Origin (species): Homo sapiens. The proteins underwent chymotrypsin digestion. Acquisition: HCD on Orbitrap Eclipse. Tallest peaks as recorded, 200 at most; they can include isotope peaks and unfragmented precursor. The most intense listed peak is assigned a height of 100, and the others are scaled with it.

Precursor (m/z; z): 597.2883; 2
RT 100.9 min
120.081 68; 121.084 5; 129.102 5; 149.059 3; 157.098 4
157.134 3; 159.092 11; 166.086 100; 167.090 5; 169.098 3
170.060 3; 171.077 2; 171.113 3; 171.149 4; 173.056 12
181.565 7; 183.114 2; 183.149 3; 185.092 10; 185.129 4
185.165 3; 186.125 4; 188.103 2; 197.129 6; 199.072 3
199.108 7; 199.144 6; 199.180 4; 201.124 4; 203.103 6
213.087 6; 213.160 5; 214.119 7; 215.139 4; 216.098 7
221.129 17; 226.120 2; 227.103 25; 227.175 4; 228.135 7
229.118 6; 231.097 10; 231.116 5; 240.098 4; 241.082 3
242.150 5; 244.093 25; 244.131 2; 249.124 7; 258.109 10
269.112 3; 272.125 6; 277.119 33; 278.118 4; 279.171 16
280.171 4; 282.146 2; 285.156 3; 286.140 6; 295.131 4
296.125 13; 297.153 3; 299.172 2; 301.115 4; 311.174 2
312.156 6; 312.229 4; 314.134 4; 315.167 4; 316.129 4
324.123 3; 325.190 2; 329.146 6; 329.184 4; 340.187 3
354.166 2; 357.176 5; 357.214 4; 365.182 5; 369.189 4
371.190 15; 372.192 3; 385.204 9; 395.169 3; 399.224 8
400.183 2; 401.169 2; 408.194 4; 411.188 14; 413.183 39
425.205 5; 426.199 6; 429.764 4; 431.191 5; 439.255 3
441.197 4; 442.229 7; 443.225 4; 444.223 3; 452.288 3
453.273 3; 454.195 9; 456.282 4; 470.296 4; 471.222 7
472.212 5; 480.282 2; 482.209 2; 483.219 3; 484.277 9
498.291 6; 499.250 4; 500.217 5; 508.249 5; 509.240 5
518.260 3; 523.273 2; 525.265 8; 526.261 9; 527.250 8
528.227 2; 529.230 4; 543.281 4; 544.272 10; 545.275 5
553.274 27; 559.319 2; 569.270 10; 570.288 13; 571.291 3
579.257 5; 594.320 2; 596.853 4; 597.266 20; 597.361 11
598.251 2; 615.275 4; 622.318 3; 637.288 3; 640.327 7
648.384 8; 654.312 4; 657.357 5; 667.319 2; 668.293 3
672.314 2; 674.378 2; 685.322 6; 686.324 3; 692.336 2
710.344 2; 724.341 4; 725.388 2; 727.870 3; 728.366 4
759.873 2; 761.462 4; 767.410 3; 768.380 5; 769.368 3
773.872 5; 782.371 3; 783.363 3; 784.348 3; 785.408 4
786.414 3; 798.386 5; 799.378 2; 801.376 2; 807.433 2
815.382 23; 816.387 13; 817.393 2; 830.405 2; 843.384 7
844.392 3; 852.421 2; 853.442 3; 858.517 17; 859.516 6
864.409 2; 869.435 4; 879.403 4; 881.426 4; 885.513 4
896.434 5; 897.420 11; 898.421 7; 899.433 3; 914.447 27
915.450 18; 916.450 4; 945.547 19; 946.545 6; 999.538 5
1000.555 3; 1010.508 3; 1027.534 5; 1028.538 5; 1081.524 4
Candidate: DGALNVDLTEF
Conf.: 99%
Close rivals: none
Modifications: none; Elemental formula: C52H80N12O20; Monoisotopic mass: 1192.5612 Da; Intensity explained: 26%; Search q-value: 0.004; Residues the ladder does not order: D1-G2
Peak labels:
166.086: y1
120.081: imm(F)
277.119: y2-H2O
244.093: b3
570.288: b6
173.056: b2
454.195: b5-NH3
442.229: LNVD internal
471.222: b5
216.098: a3
329.146: NVD internal
685.322: b7
798.386: b8
242.150: GAL internal
357.176: b4
167.090: y1 13C
121.084: imm(F) 13C
881.426: b9-H2O
295.131: y2
329.184: a4
443.225: a5
668.293: b7-NH3
686.324: b7 13C
571.291: b6 13C
299.172: ALN internal